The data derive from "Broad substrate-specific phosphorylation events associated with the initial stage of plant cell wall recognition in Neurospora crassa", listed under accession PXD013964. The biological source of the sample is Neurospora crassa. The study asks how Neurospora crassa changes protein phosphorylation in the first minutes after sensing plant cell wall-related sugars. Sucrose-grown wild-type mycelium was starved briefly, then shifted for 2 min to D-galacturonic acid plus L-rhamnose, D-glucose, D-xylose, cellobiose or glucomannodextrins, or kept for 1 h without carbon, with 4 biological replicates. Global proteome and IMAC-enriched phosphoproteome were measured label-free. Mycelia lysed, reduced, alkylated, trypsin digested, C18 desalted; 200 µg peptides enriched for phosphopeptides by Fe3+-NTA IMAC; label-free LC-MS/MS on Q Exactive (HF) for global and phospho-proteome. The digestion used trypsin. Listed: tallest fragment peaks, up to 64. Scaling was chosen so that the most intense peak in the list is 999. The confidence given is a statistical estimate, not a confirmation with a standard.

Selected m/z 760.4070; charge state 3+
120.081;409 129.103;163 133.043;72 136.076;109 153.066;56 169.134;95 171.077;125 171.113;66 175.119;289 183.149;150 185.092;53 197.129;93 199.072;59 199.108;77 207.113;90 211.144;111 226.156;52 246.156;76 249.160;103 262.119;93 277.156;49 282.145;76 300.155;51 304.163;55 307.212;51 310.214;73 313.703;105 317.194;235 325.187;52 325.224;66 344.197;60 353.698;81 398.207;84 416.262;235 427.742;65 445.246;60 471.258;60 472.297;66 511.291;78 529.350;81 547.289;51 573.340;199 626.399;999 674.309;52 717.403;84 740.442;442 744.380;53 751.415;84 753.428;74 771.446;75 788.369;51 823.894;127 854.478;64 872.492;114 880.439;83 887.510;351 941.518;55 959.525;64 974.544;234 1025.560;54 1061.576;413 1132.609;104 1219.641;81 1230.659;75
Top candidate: KPVFTPTTSTSASSFNPIVAAR (prob. 99%)
PTMs: none
Chemical formula: C102H163N27O32
Monoisotopic mass: 2278.1957 Da
Precursor error: +1.5 ppm
Share of listed intensity explained: 76%
Backbone bonds with an ion: 19 of 21
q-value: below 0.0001
Protein match: Actin binding protein (NCU10073, Q7S016)
Location: 178-199
Taxon: Neurospora crassa
Observed mass: 2278.199 Da
Order not shown by the fragments: K1-P2, P6-T7
Explained peaks:
- y1+ +R, 175.119
- y2+ +A, 246.156
- y3+ +A, 317.194
- y4+ +V, 416.262
- y5+ +I, 529.350
- y6+ +P, 626.399
- y6++, 313.703
- y7+ +N, 740.442
- y8+ +F, 887.510
- y9+ +S, 974.544
- y10+ +S, 1061.576
- y11+ +A, 1132.609
- y12+ +S, 1219.641
- b2+ +KP, 226.156
- b3+ +V, 325.224
- b4+ +F, 472.297
- b5+ +T, 573.340
- b7+ +PT, 771.446
- b8+ +T, 872.492
- b9+ +S, 959.525
- b3-H2O+, 307.212
- b7-H2O+, 753.428
- b8-H2O+, 854.478
- b8-H2O++, 427.742
- b9-H2O+, 941.518
- b9-H2O++, 471.258
- int. PV-CO, 169.134
- int. VA, 171.113
- int. PI-CO, 183.149
- int. PV, 197.129
- int. TP, 199.108
- int. PI, 211.144
- int. FN, 262.119
- int. TPT-H2O, 282.145
- int. TPT, 300.155
- int. PIV, 310.214
- int. NPI, 325.187
- int. PVF, 344.197
- int. PVFT, 445.246
- imm F, 120.081